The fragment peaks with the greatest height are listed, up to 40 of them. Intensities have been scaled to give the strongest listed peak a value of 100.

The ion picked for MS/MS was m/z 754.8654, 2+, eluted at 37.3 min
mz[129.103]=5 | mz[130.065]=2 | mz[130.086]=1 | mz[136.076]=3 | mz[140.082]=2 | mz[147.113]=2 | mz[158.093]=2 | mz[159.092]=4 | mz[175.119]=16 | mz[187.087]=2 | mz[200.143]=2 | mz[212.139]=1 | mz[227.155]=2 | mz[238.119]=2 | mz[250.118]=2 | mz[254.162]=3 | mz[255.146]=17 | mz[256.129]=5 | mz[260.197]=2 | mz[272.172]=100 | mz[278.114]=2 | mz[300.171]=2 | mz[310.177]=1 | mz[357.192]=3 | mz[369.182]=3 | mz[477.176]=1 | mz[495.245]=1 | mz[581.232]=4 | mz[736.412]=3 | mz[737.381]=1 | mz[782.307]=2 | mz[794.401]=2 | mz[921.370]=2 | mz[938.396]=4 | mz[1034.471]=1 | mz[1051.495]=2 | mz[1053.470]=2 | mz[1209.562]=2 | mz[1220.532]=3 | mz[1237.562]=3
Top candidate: WIGVSNHQEADPR [almost certain]
PTMs: none
Precursor mass error: -0.4 ppm
Intensity explained: 74%
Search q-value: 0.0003
Protein: Iron compound ABC transporter, periplasmic iron compound-binding protein, putative (TDE_0748, Q73PP9)
Neutral mass: 1507.716 Da
Order taken from the database: W1-I2, S5-H7, Q8-E9, A10-D11
Ion assignments:
mz[129.103]=5 "?" | mz[130.065]=2 "?" | mz[130.086]=1 "?" | mz[136.076]=3 "?" | mz[140.082]=2 "?" | mz[147.113]=2 "?" | mz[158.093]=2 "y1-NH3" | mz[159.092]=4 "immonium W" | mz[175.119]=16 "y1" | mz[187.087]=2 "?" | mz[200.143]=2 "?" | mz[212.139]=1 "?" | mz[227.155]=2 "?" | mz[238.119]=2 "?" | mz[250.118]=2 "?" | mz[254.162]=3 "y2-H2O" | mz[255.146]=17 "y2-NH3" | mz[256.129]=5 "?" | mz[260.197]=2 "?" | mz[272.172]=100 "y2" | mz[278.114]=2 "?" | mz[300.171]=2 "b2" | mz[310.177]=1 "?" | mz[357.192]=3 "b3" | mz[369.182]=3 "?" | mz[477.176]=1 "?" | mz[495.245]=1 "?" | mz[581.232]=4 "?" | mz[736.412]=3 "?" | mz[737.381]=1 "?" | mz[782.307]=2 "?" | mz[794.401]=2 "b7" | mz[921.370]=2 "?" | mz[938.396]=4 "?" | mz[1034.471]=1 "b9-NH3" | mz[1051.495]=2 "b9" | mz[1053.470]=2 "y9" | mz[1209.562]=2 "y11" | mz[1220.532]=3 "b11-NH3" | mz[1237.562]=3 "b11"

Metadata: This one is from Treponema denticola ATCC 35405. The protease here was trypsin. Acquisition: HCD on Q Exactive.